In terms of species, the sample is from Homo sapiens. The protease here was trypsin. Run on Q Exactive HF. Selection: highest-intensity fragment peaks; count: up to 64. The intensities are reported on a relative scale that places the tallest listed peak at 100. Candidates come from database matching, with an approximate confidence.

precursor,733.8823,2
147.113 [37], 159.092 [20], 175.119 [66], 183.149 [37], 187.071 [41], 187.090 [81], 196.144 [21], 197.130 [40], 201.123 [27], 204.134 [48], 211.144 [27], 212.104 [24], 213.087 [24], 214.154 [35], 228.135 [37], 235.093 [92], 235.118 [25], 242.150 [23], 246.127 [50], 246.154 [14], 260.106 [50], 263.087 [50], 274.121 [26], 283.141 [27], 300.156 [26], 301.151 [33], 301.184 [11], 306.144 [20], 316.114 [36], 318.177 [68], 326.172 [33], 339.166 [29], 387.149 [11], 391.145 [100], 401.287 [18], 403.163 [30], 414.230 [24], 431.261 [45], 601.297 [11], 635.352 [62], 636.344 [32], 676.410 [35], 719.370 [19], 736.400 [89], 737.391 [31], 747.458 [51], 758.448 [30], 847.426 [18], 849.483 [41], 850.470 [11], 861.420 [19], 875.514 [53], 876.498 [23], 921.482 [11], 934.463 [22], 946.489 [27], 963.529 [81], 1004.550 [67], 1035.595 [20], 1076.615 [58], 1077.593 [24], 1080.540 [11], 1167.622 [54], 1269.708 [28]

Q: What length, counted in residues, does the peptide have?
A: Its length is 13 residues.

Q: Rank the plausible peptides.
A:
1. MMQINLTGFLNGK | high

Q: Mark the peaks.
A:
147.113 y1
204.134 y2
318.177 y3
431.261 y4
635.352 y6
736.400 y7
849.483 y8
963.529 y9
1076.615 y10
263.087 b2
391.145 b3
301.151 y3-NH3
719.370 y7-NH3
235.093 a2
306.144 int TGF